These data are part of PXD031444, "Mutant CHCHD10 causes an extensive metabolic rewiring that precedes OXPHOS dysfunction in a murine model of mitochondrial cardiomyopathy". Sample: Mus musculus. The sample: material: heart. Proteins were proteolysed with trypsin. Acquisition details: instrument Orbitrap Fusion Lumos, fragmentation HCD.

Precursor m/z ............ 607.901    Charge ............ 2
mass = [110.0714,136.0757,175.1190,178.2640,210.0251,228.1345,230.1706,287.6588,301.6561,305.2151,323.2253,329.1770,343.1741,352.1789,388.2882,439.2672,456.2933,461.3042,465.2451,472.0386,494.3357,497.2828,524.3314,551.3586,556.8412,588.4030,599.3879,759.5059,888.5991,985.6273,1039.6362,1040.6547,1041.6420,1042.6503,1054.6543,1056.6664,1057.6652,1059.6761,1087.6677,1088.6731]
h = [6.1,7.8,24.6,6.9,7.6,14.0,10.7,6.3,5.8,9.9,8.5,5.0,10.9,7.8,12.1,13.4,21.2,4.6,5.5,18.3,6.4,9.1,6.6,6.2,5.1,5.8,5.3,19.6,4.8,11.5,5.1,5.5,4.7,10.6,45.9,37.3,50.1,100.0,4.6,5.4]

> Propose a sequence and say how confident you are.
LNVK(+304.21)PLAR (confident)

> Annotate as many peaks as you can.
mz,ion
175.1190,y(1)
228.1345,b(2)
305.2151,intact tag
439.2672,y(4)-NH3
456.2933,y(4)
494.3357,y(6)++
551.3586,y(7)++
599.3879,prec-NH3++
759.5059,b(4)
888.5991,y(5)

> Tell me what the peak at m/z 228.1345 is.
m/z 228.1345 corresponds to b(2), i.e. the first 2 residues (LN), charge 1+.

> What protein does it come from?
Acetyl-CoA acetyltransferase, mitochondrial (Acat1, Q8QZT1), residues 301 to 308.

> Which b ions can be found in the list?
b2 and b4.